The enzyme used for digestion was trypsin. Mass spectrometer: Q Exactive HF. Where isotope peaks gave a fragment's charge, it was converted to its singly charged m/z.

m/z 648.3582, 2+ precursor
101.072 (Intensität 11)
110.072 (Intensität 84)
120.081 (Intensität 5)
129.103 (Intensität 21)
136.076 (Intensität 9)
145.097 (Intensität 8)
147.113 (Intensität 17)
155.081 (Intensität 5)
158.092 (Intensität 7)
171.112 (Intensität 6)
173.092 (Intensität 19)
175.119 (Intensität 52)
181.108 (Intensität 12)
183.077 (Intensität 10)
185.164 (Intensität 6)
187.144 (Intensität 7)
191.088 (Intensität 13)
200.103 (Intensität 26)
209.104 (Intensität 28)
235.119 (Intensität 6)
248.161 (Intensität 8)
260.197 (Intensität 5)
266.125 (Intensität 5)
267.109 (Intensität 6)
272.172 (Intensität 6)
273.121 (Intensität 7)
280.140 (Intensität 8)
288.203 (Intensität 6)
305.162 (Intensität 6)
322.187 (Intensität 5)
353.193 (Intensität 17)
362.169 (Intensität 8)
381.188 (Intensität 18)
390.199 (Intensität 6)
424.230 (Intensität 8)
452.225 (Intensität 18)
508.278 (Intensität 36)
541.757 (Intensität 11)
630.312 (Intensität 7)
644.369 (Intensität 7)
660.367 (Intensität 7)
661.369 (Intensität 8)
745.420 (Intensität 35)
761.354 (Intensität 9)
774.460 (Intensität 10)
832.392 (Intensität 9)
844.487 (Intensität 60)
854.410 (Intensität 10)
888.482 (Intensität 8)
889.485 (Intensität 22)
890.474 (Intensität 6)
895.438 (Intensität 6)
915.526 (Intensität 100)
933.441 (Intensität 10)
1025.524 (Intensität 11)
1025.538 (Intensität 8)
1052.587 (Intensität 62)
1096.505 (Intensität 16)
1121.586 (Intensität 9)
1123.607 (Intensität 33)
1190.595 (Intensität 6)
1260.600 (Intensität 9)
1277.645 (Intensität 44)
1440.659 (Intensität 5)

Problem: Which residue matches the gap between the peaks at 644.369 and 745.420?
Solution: Difference 101.051, in line with threonine (T) (residue mass 101.048).

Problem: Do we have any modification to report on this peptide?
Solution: No modifications to list.

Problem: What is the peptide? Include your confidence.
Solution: TAAHAVTELVQR - 0.99

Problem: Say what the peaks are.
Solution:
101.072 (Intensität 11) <immonium Q>
110.072 (Intensität 84) <immonium H>
120.081 (Intensität 5) <unassigned>
129.103 (Intensität 21) <unassigned>
136.076 (Intensität 9) <unassigned>
145.097 (Intensität 8) <a2>
147.113 (Intensität 17) <unassigned>
155.081 (Intensität 5) <b2-H2O>
158.092 (Intensität 7) <y1-NH3>
171.112 (Intensität 6) <int(AV)>
173.092 (Intensität 19) <b2>
175.119 (Intensität 52) <y1>
181.108 (Intensität 12) <int(AH-CO)>
183.077 (Intensität 10) <unassigned>
185.164 (Intensität 6) <unassigned>
187.144 (Intensität 7) <unassigned>
191.088 (Intensität 13) <unassigned>
200.103 (Intensität 26) <unassigned>
209.104 (Intensität 28) <int(AH)>
235.119 (Intensität 6) <unassigned>
248.161 (Intensität 8) <unassigned>
260.197 (Intensität 5) <unassigned>
266.125 (Intensität 5) <unassigned>
267.109 (Intensität 6) <unassigned>
272.172 (Intensität 6) <unassigned>
273.121 (Intensität 7) <unassigned>
280.140 (Intensität 8) <int(AAH)>
288.203 (Intensität 6) <unassigned>
305.162 (Intensität 6) <unassigned>
322.187 (Intensität 5) <unassigned>
353.193 (Intensität 17) <a4>
362.169 (Intensität 8) <unassigned>
381.188 (Intensität 18) <b4>
390.199 (Intensität 6) <unassigned>
424.230 (Intensität 8) <a5>
452.225 (Intensität 18) <b5>
508.278 (Intensität 36) <unassigned>
541.757 (Intensität 11) <unassigned>
630.312 (Intensität 7) <unassigned>
644.369 (Intensität 7) <y5>
660.367 (Intensität 7) <unassigned>
661.369 (Intensität 8) <unassigned>
745.420 (Intensität 35) <y6>
761.354 (Intensität 9) <unassigned>
774.460 (Intensität 10) <unassigned>
832.392 (Intensität 9) <unassigned>
844.487 (Intensität 60) <y7>
854.410 (Intensität 10) <unassigned>
888.482 (Intensität 8) <unassigned>
889.485 (Intensität 22) <unassigned>
890.474 (Intensität 6) <unassigned>
895.438 (Intensität 6) <unassigned>
915.526 (Intensität 100) <y8>
933.441 (Intensität 10) <unassigned>
1025.524 (Intensität 11) <unassigned>
1025.538 (Intensität 8) <unassigned>
1052.587 (Intensität 62) <y9>
1096.505 (Intensität 16) <unassigned>
1121.586 (Intensität 9) <b11>
1123.607 (Intensität 33) <unassigned>
1190.595 (Intensität 6) <unassigned>
1260.600 (Intensität 9) <unassigned>
1277.645 (Intensität 44) <unassigned>
1440.659 (Intensität 5) <unassigned>